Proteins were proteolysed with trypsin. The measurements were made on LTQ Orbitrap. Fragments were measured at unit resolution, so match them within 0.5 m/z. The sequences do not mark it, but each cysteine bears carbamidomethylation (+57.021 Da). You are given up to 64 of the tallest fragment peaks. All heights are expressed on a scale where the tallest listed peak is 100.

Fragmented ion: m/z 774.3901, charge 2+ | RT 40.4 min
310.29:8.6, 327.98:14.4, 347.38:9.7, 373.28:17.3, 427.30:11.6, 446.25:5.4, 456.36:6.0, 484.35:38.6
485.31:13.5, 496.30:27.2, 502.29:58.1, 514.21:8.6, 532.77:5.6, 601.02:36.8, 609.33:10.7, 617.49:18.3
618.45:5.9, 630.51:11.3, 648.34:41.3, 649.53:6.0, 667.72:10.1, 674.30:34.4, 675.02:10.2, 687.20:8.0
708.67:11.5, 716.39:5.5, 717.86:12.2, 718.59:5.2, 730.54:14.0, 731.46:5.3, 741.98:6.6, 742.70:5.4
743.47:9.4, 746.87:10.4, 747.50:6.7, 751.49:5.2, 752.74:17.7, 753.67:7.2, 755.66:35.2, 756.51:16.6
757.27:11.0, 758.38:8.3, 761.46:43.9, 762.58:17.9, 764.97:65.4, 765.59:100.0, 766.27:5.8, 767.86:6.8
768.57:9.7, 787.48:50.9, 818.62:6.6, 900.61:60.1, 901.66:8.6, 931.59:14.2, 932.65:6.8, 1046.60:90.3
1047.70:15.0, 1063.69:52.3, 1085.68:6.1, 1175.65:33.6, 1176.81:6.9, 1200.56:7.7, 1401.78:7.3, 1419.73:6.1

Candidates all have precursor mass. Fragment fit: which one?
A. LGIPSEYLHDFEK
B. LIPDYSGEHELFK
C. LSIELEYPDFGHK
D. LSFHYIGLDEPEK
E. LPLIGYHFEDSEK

Candidate D, LSFHYIGLDEPEK. Compare the matched b and y ions: 3 for A, 3 for B, 5 for C, 20 for D and 3 for E.

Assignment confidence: secure
Fragment ions:
  765.59 parent-H2O(2+)
  1046.60 b(9)
  900.61 y(8)
  502.29 y(4)
  1063.69 y(9)
  787.48 y(7)
  761.46 b(6)
  648.34 b(5)
  484.35 y(4)-H2O
  601.02 y(10)(2+)
  674.30 y(11)(2+)
  1175.65 b(10)
  617.49 y(5)
  762.58 b(6) iso1
  373.28 y(3)
  1047.70 b(9) iso1
  931.59 b(8)
  730.54 y(6)
  717.86 y(12)(2+)
  630.51 b(5)-H2O
  743.47 b(6)-H2O
  901.66 y(8) iso1
  1200.56 y(10)
  1401.78 b(12)
  1176.81 b(10) iso1
  932.65 b(8) iso1
  818.62 b(7)
  649.53 b(5) iso1
  618.45 y(5) iso1
  731.46 y(6) iso1